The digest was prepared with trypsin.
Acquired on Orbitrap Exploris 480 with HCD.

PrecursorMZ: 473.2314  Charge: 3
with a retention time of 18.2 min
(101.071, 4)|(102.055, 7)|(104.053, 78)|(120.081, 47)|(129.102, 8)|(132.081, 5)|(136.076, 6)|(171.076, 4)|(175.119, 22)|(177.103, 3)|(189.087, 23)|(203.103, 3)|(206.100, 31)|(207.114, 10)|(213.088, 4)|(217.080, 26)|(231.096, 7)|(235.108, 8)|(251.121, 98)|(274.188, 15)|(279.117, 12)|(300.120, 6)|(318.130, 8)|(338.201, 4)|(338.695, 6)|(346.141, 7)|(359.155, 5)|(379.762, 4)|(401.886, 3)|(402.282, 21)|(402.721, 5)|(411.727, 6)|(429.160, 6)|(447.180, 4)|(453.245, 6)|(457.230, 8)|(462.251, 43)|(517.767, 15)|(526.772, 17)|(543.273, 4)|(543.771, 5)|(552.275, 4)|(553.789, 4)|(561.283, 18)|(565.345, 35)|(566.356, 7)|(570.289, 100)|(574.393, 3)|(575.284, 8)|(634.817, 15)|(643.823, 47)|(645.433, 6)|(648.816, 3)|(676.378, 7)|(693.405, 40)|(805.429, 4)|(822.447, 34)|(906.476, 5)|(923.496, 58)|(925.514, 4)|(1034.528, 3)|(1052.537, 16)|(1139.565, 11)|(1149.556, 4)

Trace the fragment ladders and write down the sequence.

From precursor m/z 473.2314 and charge 3+, the neutral mass comes to 1416.672 Da.

y series from the C-terminal end, starting value H2O + H+ (19.018):
y1 175.119: +156.101 = R
y2 274.188: +99.069 = V
y3 402.282: +128.094 = K
y4 565.345: +163.063 = Y
y5 693.405: +128.060 = Q
y6 822.447: +129.042 = E
y7 923.496: +101.049 = T
y8 1052.537: +129.041 = E
y9 1139.565: +87.028 = S
Delta mass, final y ion to intact peptide (MH+): 278.11 = possibly F + M

Partial sequence: [278.11 Da]SETEQYKVR.

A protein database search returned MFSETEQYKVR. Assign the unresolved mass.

278.11 Da is MF, whose residues add up to 278.109.
The whole peptide comes to 1416.671 Da, against 1416.672 measured.

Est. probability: 99%
What each peak is:
570.289 → y9^2
251.121 → a2
104.053 → M immonium
923.496 → y7
643.823 → y10^2
120.081 → F immonium
462.251 → y7^2
693.405 → y5
565.345 → y4
822.447 → y6
217.080 → SE internal
189.087 → SE-28 internal
175.119 → y1
402.282 → y3
561.283 → y9-18^2
526.772 → y8^2
1052.537 → y8
517.767 → y8-18^2
274.188 → y2
634.817 → y10-18^2
279.117 → b2
1139.565 → y9
207.114 → FS-28 internal
318.130 → SET internal
235.108 → FS internal
231.096 → ET internal
102.055 → E immonium
676.378 → y5-17
411.727 → y6^2
300.120 → SET-18 internal
136.076 → Y immonium
453.245 → y7-18^2
338.695 → y5-17^2
906.476 → y7-17
402.721 → y6-18^2
359.155 → TEQ internal
213.088 → ET-18 internal
101.071 → Q immonium
1034.528 → y8-18
203.103 → ET-28 internal